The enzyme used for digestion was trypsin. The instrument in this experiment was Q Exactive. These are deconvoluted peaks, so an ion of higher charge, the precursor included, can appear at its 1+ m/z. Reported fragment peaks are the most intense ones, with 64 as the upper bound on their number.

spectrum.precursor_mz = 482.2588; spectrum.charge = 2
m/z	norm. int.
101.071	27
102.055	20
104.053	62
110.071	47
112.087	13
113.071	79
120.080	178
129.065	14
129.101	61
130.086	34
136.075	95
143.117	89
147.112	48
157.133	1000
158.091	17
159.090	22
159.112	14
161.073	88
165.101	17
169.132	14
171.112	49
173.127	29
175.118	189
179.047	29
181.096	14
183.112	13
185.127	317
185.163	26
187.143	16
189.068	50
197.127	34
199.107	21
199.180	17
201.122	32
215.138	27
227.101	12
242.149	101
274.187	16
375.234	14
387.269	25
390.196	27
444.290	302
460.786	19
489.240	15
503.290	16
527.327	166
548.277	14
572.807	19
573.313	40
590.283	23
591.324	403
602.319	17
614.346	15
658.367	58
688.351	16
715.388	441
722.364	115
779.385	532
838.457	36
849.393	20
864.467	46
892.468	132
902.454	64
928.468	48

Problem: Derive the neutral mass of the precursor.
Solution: Take the m/z, subtract 1.00728, multiply what remains by 2, and you get 962.503 Da.

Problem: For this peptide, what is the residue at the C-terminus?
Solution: R, arginine.

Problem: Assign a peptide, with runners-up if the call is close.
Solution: ALGMM[Oxidation]GLVR [99%]

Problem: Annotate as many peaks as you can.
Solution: 104.053 is Imm-M, 112.087 is Imm-R-NH3, 143.117 is int(LG-CO), 157.133 is a2, 158.091 is y1-NH3, 161.073 is int(GM-CO), 171.112 is int(LG), 175.118 is y1, 185.127 is b2, 189.068 is int(GM), 242.149 is b3, 274.187 is y2, 387.269 is y3, 390.196 is y7++, 444.290 is y4, 527.327 is y5-CH4SO, 591.324 is y5, 658.367 is y6-CH4SO, 715.388 is y7-CH4SO, 722.364 is y6, 779.385 is y7, 892.468 is y8

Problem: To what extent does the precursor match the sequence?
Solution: Theoretical m/z 482.2593; mass error -1.1 ppm.

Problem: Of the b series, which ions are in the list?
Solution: b2 and b3.

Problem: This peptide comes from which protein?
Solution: Hormone-sensitive lipase (LIPE, Q05469), residues 802 to 810.